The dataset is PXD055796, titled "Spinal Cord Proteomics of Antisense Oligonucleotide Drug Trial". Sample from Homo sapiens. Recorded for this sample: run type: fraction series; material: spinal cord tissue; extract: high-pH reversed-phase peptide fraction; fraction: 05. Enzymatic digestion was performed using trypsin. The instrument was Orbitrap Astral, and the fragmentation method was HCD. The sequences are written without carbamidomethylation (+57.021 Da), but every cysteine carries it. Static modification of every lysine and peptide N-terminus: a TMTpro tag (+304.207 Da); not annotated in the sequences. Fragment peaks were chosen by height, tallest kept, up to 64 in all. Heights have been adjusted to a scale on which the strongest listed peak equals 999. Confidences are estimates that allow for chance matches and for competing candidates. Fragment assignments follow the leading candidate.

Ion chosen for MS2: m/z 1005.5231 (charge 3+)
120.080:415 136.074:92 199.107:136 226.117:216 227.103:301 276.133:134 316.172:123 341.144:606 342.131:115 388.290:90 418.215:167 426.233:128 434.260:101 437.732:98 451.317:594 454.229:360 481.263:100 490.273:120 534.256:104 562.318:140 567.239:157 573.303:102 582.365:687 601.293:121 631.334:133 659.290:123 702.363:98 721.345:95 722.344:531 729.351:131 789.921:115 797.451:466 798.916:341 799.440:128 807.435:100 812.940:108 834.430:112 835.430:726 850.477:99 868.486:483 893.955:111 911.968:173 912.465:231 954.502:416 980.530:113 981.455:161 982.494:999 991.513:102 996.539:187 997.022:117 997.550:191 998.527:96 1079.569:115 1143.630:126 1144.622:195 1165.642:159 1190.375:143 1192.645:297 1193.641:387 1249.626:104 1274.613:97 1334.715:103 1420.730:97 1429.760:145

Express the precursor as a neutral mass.
3013.547 Da, from (m/z − 1.00728) × 3.

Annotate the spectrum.
  451.317 y1
  582.365 y2
  797.451 y4
  868.486 y5
  996.539 y6
  1143.630 y7
  798.916 y11^2+
  911.968 y13^2+
  434.260 b1
  562.318 b2
  722.344 b3
  835.430 b4
  982.494 b5
  1079.569 b6
  1192.645 b7
  850.477 y5-H2O
  426.233 y5-NH3^2+
  490.273 y6-NH3^2+
  789.921 y11-H2O^2+
  807.435 a4
  954.502 a5
  199.107 internal PE-CO
  226.117 internal PQ
  227.103 internal PE
  276.133 internal FQ
  341.144 internal PQD
  454.229 internal PQDL
  567.239 internal PEPQD
  601.293 internal PQDLF
  120.080 immonium F
  912.465 y13^2+ 13C
  997.550 y6 13C
  1193.641 b7 13C

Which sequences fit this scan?
EQCLFPLPEPQDLFQASQMK (almost certain)